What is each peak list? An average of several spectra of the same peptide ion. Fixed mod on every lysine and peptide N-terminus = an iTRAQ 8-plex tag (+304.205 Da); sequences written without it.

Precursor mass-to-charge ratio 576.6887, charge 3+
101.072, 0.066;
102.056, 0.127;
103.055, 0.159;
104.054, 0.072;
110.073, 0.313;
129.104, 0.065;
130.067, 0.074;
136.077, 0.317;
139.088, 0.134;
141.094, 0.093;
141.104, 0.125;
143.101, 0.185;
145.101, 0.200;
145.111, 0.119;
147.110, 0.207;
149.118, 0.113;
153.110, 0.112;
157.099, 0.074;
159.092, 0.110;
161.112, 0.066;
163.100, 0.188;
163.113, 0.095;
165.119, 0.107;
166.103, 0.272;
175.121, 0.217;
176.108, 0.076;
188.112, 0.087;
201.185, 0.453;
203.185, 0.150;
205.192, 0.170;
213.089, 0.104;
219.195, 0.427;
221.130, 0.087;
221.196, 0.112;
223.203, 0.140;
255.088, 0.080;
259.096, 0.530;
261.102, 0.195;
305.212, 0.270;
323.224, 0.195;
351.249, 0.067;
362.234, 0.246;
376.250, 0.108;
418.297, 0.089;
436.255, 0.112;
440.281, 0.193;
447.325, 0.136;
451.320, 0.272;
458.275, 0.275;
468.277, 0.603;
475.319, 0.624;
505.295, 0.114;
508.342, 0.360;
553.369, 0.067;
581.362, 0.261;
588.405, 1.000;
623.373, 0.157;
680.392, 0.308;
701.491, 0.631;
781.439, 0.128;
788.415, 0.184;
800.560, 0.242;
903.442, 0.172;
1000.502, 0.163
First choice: GIIIVFTGN[Deamidated]GK
How sure: 0.99
PTMs: deamidation on N9 | Chemical formula: C66[13C]14H134N18[15N]2O21 | Theoretical neutral mass: 1727.0443 Da | Explained intensity: 33% | Bonds covered: 10 of 10 | From protein: Corrinoid adenosyltransferase (btuR, P0A9H5) | Residues: 29-39 | Species: Escherichia coli
Matched peaks: 451.320 (y1 +K), 508.342 (y2 +G), 623.373 (y3 +N[Deamidated]), 680.392 (y4 +G), 781.439 (y5 +T), 362.234 (b1 +G), 475.319 (b2 +I), 588.405 (b3 +I), 701.491 (b4 +I), 800.560 (b5 +V), 447.325 (a2), 305.212 (tag ion)

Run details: In terms of species, the sample is from Escherichia coli. The fragmentation method was HCD.